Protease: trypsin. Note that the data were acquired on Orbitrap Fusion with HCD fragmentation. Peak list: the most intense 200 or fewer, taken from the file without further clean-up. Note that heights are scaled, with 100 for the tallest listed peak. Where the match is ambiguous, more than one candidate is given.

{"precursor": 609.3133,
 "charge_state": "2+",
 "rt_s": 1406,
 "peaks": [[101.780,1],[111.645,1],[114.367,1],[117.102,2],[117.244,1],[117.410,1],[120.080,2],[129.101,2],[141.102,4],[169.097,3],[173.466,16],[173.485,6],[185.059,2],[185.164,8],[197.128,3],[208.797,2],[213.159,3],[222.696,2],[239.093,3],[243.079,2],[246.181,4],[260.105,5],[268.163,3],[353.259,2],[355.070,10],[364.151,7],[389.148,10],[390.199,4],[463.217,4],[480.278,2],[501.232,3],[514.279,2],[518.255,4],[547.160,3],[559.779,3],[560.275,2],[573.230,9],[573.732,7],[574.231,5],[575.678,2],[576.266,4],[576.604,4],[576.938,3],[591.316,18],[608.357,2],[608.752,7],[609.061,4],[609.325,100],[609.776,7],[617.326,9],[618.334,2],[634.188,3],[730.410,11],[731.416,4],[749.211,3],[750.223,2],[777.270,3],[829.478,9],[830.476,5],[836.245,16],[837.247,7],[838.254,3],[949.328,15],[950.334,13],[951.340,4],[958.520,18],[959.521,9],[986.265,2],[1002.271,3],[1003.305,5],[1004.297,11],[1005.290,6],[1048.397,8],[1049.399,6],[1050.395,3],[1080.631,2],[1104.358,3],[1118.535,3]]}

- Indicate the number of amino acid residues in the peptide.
  Residue count: 11.

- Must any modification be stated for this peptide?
  Yes. Modification(s): carbamidomethylation on C2.

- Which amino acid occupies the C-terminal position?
  Lysine (K)

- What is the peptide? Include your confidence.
  VC(cam)EVIVQGEGK
Probability correct: 0.99
Could also be: none

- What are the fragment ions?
  y4: 390.199
y5: 518.255
y6: 617.326
y7: 730.410
y8: 829.478
y9: 958.520
y10++: 559.779
b2: 260.105
b3: 389.148
y1-H2O: 129.101
y5-NH3: 501.232
y6 13C: 618.334
y7 13C: 731.416
y8 13C: 830.476
y9 13C: 959.521

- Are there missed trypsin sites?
  No missed cleavages.